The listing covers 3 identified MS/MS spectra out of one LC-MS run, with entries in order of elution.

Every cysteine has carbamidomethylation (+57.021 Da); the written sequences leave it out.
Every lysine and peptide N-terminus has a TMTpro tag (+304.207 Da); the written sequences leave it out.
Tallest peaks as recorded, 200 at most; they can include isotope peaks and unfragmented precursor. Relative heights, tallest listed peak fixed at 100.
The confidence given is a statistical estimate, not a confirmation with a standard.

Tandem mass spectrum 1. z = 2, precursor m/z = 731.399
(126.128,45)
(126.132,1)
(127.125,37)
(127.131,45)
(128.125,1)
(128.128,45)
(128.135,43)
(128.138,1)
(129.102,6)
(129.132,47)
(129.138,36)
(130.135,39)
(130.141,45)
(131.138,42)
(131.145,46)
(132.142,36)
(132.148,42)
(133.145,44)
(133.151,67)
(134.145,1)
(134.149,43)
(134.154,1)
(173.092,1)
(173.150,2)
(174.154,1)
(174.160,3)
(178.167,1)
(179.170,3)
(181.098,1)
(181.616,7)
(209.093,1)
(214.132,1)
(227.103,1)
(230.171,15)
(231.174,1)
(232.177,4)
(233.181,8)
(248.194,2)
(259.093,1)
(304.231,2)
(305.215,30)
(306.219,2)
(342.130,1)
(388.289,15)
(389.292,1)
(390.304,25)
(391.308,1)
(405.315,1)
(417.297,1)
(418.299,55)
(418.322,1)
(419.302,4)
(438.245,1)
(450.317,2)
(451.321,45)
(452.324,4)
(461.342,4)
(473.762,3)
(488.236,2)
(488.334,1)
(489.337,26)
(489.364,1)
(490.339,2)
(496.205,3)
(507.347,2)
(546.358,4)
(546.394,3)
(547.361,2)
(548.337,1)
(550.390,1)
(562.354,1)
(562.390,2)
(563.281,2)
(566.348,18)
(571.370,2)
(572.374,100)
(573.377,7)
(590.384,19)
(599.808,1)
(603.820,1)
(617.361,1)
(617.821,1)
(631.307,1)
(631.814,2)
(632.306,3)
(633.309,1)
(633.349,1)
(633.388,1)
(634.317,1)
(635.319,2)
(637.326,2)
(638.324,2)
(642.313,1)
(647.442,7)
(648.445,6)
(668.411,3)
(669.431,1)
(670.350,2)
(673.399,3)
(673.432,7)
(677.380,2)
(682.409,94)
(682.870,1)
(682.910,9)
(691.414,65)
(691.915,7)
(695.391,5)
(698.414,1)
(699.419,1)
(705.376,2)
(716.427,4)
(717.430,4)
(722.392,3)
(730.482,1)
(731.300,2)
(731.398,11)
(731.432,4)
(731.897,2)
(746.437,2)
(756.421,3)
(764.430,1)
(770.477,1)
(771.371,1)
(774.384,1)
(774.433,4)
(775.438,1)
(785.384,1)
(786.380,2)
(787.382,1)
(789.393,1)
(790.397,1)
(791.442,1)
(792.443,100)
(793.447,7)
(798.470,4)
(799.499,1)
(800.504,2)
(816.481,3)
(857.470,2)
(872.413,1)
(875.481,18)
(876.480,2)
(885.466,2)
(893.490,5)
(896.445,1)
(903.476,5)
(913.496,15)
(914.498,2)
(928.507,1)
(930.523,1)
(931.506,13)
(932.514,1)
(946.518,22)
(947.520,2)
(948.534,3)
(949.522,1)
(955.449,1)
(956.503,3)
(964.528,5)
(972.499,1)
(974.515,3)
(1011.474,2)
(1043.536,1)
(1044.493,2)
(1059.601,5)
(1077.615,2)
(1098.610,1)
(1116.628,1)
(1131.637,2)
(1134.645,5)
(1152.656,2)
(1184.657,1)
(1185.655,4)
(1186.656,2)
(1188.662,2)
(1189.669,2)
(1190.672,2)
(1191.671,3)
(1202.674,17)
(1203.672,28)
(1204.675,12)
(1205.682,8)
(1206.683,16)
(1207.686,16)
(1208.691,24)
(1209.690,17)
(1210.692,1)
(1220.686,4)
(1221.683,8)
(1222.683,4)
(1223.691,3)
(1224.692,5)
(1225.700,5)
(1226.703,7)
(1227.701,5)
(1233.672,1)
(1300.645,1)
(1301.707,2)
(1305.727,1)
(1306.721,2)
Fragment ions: 451.321 [y1], 566.348 [y2], 695.391 [y3], 792.443 [y4], 1044.493 [y6], 418.299 [b1], 489.337 [b2], 670.350 [b3], 896.445 [b5], 1011.474 [b6], 548.337 [y2-H2O], 677.380 [y3-H2O], 774.433 [y4-H2O], 875.481 [y5-H3PO4], 955.449 [y5-H2O], 438.245 [y5-H3PO4(2+)], 946.518 [y6-H3PO4], 473.762 [y6-H3PO4(2+)], 572.374 [b3-H3PO4], 669.431 [b4-H3PO4], 798.470 [b5-H3PO4], 913.496 [b6-H3PO4], 390.304 [a1], 461.342 [a2], 682.409 [precursor-H3PO4(2+)], 722.392 [precursor-H2O(2+)], 731.398 [precursor(2+)], 209.093 [internal PE-H2O], 227.103 [internal PE], 342.130 [internal PED], 305.215 [intact tag], 126.128 [tag reporter], 126.132 [tag reporter], 127.125 [tag reporter], 127.131 [tag reporter], 128.125 [tag reporter], 128.128 [tag reporter], 128.135 [tag reporter], 128.138 [tag reporter], 129.132 [tag reporter], 129.138 [tag reporter], 130.135 [tag reporter], 130.141 [tag reporter], 131.138 [tag reporter], 131.145 [tag reporter], 132.142 [tag reporter], 132.148 [tag reporter], 133.145 [tag reporter], 133.151 [tag reporter], 134.145 [tag reporter], 134.149 [tag reporter], 134.154 [tag reporter], 306.219 [intact tag iso1], 391.308 [a1 iso1], 419.302 [b1 iso1], 452.324 [y1 iso1], 490.339 [b2 iso1], 573.377 [b3-H3PO4 iso1], 682.910 [precursor-H3PO4(2+) iso1], 731.897 [precursor(2+) iso1], 775.438 [y4-H2O iso1], 793.447 [y4 iso1], 876.480 [y5-H3PO4 iso1], 914.498 [b6-H3PO4 iso1], 947.520 [y6-H3PO4 iso1]
ID: LAT[Phospho]PEDK (prob. 0.99)
Calculated mass: 1460.7773 Da
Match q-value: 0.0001
Residues whose order the peaks leave open: none

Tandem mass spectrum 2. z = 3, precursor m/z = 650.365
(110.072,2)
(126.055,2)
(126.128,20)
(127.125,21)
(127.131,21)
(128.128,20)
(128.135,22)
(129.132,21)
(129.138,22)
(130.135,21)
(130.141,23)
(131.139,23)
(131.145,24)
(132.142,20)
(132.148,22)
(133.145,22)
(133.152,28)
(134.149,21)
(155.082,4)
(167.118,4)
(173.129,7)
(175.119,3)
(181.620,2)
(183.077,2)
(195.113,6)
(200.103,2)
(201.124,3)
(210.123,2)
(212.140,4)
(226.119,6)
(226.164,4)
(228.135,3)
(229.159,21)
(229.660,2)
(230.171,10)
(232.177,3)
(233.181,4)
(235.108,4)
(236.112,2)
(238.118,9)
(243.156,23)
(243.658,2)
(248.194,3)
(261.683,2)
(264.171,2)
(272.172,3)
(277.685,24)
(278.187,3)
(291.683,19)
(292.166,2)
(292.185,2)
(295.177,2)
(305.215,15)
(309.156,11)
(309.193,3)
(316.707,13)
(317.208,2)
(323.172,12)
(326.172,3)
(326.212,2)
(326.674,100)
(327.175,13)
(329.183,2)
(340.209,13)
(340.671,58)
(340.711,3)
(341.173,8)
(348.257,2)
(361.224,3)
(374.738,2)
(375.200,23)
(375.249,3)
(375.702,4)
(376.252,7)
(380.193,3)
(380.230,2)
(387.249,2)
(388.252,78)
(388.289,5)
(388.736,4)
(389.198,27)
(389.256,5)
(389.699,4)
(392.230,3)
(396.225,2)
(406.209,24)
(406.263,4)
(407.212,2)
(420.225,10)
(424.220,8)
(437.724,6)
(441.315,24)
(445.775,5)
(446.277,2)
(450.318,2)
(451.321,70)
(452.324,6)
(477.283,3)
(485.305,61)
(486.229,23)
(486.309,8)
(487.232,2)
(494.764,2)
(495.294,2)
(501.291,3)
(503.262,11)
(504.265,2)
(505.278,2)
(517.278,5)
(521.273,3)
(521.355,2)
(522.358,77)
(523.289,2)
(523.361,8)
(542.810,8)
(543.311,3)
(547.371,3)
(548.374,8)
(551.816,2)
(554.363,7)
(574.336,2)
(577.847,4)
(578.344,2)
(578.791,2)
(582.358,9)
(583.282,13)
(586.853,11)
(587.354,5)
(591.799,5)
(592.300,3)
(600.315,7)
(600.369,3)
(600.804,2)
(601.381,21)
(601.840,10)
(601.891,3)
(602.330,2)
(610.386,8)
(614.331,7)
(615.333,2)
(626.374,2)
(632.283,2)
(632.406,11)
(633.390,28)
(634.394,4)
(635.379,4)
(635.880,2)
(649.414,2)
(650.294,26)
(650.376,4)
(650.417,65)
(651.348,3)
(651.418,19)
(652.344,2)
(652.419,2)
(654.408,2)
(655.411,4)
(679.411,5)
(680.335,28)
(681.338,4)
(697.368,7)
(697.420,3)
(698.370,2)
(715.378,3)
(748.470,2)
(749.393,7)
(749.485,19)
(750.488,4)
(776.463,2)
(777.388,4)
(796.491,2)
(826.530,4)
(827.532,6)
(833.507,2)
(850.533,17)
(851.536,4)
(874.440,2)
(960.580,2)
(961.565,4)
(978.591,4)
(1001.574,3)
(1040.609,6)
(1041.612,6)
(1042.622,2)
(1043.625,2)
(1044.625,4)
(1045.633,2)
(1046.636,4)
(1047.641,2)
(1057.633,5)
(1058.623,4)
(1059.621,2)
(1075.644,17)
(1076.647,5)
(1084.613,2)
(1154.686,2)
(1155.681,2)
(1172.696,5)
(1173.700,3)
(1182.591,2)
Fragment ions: 451.321 [y1], 226.164 [y1(2+)], 522.358 [y2], 261.683 [y2(2+)], 749.485 [y4], 375.249 [y4(2+)], 850.533 [y5], 978.591 [y6], 1075.644 [y7], 1172.696 [y8], 586.853 [y8(2+)], 635.379 [y9(2+)], 486.229 [b1], 583.282 [b2], 680.335 [b3], 777.388 [b4], 874.440 [b5], 632.406 [y3-H2O], 633.390 [y3-NH3], 833.507 [y5-NH3], 960.580 [y6-H2O], 961.565 [y6-NH3], 1057.633 [y7-H2O], 1058.623 [y7-NH3], 1154.686 [y8-H2O], 577.847 [y8-H2O(2+)], 626.374 [y9-H2O(2+)], 485.305 [b2-H3PO4], 582.358 [b3-H3PO4], 679.411 [b4-H3PO4], 776.463 [b5-H3PO4], 1001.574 [b7-H3PO4], 1182.591 [b8-H2O], 749.393 [a4], 292.166 [internal PPP], 323.172 [internal PPQ], 329.183 [internal QTV], 420.225 [internal PPPQ], 424.220 [internal PPQT], 517.278 [internal PPPPQ], 521.273 [internal PPPQT], 523.289 [internal PPQTV], 614.331 [internal PPPPPQ], 651.348 [internal PPQTVQ], 305.215 [intact tag], 126.128 [tag reporter], 127.125 [tag reporter], 127.131 [tag reporter], 128.128 [tag reporter], 128.135 [tag reporter], 129.132 [tag reporter], 129.138 [tag reporter], 130.135 [tag reporter], 130.141 [tag reporter], 131.139 [tag reporter], 131.145 [tag reporter], 132.142 [tag reporter], 132.148 [tag reporter], 133.145 [tag reporter], 133.152 [tag reporter], 134.149 [tag reporter], 452.324 [y1 iso1], 486.309 [b2-H3PO4 iso1], 487.232 [b1 iso1], 523.361 [y2 iso1], 578.344 [y8-H2O(2+) iso1], 587.354 [y8(2+) iso1], 615.333 [internal PPPPPQ iso1], 634.394 [y3-NH3 iso1], 635.880 [y9(2+) iso1], 681.338 [b3 iso1], 750.488 [y4 iso1], 851.536 [y5 iso1], 1059.621 [y7-NH3 iso1], 1076.647 [y7 iso1], 1155.681 [y8-H2O iso1], 1173.700 [y8 iso1]
ID: T[Phospho]PPPPPQTVQAK (prob. 0.99)
Calculated mass: 1948.0680 Da
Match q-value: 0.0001
Protein's organism: Mus musculus
Residues whose order the peaks leave open: V9-Q10

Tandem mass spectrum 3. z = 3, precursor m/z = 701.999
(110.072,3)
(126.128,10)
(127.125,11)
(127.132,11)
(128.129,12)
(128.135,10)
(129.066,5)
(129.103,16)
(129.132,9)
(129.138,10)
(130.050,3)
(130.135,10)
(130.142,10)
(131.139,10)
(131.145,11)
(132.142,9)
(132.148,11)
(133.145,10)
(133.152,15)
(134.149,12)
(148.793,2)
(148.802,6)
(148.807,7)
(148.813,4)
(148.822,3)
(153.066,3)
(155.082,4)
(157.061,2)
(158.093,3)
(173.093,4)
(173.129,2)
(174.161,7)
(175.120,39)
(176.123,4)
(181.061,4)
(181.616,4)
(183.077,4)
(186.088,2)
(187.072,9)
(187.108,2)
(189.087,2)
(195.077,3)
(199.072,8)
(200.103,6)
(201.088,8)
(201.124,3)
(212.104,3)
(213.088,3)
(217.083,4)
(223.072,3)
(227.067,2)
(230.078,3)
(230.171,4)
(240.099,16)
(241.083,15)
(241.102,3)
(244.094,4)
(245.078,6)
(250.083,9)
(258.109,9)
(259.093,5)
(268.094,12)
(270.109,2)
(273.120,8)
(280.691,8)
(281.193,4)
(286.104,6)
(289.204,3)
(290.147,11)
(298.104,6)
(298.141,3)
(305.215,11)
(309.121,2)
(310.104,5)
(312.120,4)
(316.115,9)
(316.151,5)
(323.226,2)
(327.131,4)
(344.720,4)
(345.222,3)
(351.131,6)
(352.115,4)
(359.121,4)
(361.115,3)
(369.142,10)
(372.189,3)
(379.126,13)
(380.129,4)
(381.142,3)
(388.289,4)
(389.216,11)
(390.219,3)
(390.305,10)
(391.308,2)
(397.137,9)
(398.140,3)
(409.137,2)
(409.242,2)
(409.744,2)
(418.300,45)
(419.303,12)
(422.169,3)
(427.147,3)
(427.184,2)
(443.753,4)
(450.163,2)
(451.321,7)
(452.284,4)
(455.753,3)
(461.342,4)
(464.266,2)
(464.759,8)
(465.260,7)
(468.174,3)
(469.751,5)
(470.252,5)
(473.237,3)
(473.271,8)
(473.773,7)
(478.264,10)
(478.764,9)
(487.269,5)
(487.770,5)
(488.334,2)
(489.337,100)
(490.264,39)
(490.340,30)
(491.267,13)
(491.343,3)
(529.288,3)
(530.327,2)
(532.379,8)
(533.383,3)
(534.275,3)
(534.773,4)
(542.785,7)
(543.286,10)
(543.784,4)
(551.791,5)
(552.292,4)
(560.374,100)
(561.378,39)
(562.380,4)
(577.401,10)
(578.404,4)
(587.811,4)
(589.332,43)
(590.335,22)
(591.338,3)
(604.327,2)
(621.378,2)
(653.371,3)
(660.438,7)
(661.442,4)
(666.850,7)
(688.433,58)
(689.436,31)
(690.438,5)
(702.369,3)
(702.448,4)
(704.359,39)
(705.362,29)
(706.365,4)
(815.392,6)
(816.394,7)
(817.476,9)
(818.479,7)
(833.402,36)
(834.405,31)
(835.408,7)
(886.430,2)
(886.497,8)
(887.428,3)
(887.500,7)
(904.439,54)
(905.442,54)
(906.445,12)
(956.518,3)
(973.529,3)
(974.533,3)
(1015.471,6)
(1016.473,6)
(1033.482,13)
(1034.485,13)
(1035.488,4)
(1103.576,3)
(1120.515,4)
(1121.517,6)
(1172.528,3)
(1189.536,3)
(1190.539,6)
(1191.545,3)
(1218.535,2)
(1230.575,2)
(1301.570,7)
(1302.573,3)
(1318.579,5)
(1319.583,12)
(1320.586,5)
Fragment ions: 175.120 [y1], 290.147 [y2], 389.216 [y3], 490.264 [y4], 589.332 [y5], 704.359 [y6], 833.402 [y7], 904.439 [y8], 1033.482 [y9], 1120.515 [y10], 418.300 [b1], 489.337 [b2], 560.374 [b3], 688.433 [b4], 817.476 [b5], 158.093 [y1-NH3], 273.120 [y2-NH3], 372.189 [y3-NH3], 473.237 [y4-NH3], 815.392 [y7-H2O], 886.430 [y8-H2O], 1015.471 [y9-H2O], 1189.536 [y11-H3PO4], 1318.579 [y12-H3PO4], 886.497 [b6-H3PO4], 973.529 [b7-H3PO4], 390.305 [a1], 461.342 [a2], 532.379 [a3], 660.438 [a4], 173.093 [internal EA-CO], 173.129 [internal VT-CO], 183.077 [internal EA-H2O], 189.087 [internal SE-CO], 199.072 [internal SE-H2O], 200.103 [internal AQ], 201.088 [internal EA], 201.124 [internal VT], 217.083 [internal SE], 227.067 [internal ED-H2O], 240.099 [internal QE-H2O], 245.078 [internal ED], 258.109 [internal QE], 298.104 [internal AED-H2O], 298.141 [internal DVT-H2O], 316.115 [internal AED], 316.151 [internal DVT], 305.215 [intact tag], 126.128 [tag reporter], 127.125 [tag reporter], 127.132 [tag reporter], 128.129 [tag reporter], 128.135 [tag reporter], 129.132 [tag reporter], 129.138 [tag reporter], 130.135 [tag reporter], 130.142 [tag reporter], 131.139 [tag reporter], 131.145 [tag reporter], 132.142 [tag reporter], 132.148 [tag reporter], 133.145 [tag reporter], 133.152 [tag reporter], 134.149 [tag reporter], 176.123 [y1 iso1], 241.102 [internal QE-H2O iso1], 390.219 [y3 iso1], 391.308 [a1 iso1], 419.303 [b1 iso1], 490.340 [b2 iso1], 491.267 [y4 iso1], 491.343 [b2 iso2], 533.383 [a3 iso1], 561.378 [b3 iso1], 562.380 [b3 iso2], 590.335 [y5 iso1], 591.338 [y5 iso2], 661.442 [a4 iso1], 689.436 [b4 iso1], 690.438 [b4 iso2], 705.362 [y6 iso1], 706.365 [y6 iso2], 818.479 [b5 iso1], 834.405 [y7 iso1], 835.408 [y7 iso2], 887.428 [y8-H2O iso1], 887.500 [b6-H3PO4 iso1], 905.442 [y8 iso1], 906.445 [y8 iso2], 974.533 [b7-H3PO4 iso1], 1016.473 [y9-H2O iso1], 1034.485 [y9 iso1], 1035.488 [y9 iso2]
ID: LAAQES[Phospho]SEAEDVTVDR (prob. 0.98)
Calculated mass: 2102.9694 Da
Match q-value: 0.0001
Protein's organism: Mus musculus
Residues whose order the peaks leave open: none

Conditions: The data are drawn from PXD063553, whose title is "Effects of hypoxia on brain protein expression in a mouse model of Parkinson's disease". Source organism: Mus musculus. Enzyme used for proteolysis: trypsin. Method used for fragmentation: HCD.